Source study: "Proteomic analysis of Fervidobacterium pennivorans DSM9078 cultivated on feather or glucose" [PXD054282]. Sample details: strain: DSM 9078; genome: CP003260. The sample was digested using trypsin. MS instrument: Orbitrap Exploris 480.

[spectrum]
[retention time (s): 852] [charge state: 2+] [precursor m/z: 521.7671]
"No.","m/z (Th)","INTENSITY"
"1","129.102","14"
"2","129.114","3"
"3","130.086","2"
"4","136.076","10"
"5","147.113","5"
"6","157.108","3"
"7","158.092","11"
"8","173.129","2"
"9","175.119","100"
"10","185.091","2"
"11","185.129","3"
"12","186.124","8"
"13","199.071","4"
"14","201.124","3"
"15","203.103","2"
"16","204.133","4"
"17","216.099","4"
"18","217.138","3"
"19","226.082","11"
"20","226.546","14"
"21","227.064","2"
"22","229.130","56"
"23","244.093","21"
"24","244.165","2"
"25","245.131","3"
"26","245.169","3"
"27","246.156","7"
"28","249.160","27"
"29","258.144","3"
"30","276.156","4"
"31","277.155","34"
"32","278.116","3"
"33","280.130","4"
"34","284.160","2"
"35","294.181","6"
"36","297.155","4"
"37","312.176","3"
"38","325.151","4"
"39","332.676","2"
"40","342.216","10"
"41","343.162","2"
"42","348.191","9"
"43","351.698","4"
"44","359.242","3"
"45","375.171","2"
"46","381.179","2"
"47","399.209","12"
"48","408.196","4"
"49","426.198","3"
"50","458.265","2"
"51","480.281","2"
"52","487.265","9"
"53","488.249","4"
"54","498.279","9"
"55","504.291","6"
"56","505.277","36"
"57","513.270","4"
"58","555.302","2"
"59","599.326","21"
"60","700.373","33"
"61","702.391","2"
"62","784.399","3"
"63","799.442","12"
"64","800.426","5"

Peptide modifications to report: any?
No modifications to list.

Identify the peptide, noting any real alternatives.
ENVTTVSHR (99%)

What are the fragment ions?
129.114: R immonium | 157.108: y1-H2O | 158.092: y1-NH3 | 173.129: internal VT-CO | 175.119: y1 | 185.091: internal TT-H2O | 201.124: internal VT | 203.103: internal TT | 216.099: a2 | 226.082: b2-H2O | 227.064: b2-NH3 | 244.093: b2 | 312.176: y2 | 325.151: b3-H2O | 343.162: b3 | 399.209: y3 | 426.198: b4-H2O | 498.279: y4 | 599.326: y5 | 700.373: y6 | 799.442: y7

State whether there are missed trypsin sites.
Zero.

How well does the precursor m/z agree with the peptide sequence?
From the calculated m/z, 521.7674, an error of -0.6 ppm follows.